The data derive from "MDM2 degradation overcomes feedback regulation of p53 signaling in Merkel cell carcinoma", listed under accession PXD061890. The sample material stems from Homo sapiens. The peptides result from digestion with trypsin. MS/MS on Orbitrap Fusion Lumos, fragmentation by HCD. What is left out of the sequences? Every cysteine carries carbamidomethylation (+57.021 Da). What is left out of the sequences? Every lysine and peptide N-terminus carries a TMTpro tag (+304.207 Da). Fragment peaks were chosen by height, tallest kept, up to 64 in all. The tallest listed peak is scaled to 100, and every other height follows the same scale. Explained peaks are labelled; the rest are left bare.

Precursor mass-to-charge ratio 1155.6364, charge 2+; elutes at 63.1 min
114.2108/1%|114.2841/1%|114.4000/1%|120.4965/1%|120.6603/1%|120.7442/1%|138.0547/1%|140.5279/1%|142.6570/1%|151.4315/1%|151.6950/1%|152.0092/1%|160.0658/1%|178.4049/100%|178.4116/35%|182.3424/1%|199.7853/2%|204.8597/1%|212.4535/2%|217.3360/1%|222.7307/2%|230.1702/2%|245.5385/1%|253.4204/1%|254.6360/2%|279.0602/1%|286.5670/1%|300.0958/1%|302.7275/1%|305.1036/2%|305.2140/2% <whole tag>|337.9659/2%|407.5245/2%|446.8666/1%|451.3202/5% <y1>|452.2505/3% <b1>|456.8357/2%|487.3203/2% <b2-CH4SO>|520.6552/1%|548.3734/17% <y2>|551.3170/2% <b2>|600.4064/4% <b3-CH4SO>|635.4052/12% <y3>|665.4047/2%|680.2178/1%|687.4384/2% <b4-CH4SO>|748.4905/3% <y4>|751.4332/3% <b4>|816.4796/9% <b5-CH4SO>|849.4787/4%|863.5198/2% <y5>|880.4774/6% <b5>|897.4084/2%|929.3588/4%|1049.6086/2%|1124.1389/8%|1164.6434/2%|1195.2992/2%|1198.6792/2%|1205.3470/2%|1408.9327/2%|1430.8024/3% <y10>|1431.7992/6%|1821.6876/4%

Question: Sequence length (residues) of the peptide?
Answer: The peptide is 15 residues long.

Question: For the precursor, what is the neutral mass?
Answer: Neutral mass: 2309.258 Da; formula: (m/z − 1.00728) × 2.

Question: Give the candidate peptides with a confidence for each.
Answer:
1. M[Oxidation]VISEPGLNWDISPK, probability 99%